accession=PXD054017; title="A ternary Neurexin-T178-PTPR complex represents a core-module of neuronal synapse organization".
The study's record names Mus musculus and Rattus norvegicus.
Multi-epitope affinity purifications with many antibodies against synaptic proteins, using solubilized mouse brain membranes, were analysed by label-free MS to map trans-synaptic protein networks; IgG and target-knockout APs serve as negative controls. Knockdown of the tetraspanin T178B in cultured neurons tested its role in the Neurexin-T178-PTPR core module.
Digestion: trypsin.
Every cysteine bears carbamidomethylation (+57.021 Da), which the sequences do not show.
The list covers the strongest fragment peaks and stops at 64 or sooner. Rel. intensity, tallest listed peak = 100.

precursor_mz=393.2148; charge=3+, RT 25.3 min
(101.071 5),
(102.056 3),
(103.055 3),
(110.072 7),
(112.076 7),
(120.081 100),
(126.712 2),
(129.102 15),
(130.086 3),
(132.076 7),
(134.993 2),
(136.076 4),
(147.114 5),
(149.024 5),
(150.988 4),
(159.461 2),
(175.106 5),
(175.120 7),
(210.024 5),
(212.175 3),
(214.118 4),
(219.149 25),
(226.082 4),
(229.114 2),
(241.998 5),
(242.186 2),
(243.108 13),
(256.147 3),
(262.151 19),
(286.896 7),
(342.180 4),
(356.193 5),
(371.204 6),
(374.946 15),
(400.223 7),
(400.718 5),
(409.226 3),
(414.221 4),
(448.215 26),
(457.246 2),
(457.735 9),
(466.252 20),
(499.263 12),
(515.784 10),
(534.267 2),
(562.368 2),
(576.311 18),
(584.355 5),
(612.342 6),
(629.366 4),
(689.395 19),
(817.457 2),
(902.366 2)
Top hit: FVNQLKGESR
Match probability: 99%
Formula: C51H84N16O16
Theoretical neutral mass: 1176.6251 Da
Mass error: -2.2 ppm
Intensity explained: 66%
Bonds covered: 8 of 9
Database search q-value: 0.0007
Observed mass: 1176.623 Da
Residues the ladder does not order: G7-E8
Peak assignments:
y1: 175.120
y2: 262.151
y4: 448.215
y5: 576.311
y6: 689.395
y7: 817.457
y7²⁺: 409.226
y8²⁺: 466.252
y9²⁺: 515.784
y7-H2O²⁺: 400.223
y7-NH3²⁺: 400.718
y8-H2O²⁺: 457.246
y8-NH3²⁺: 457.735
a2: 219.149
internal-VN: 214.118
internal-LK: 242.186
internal-NQ: 243.108
internal-VNQ: 342.180
internal-NQL: 356.193
Q immonium: 101.071
E immonium: 102.056
F immonium: 120.081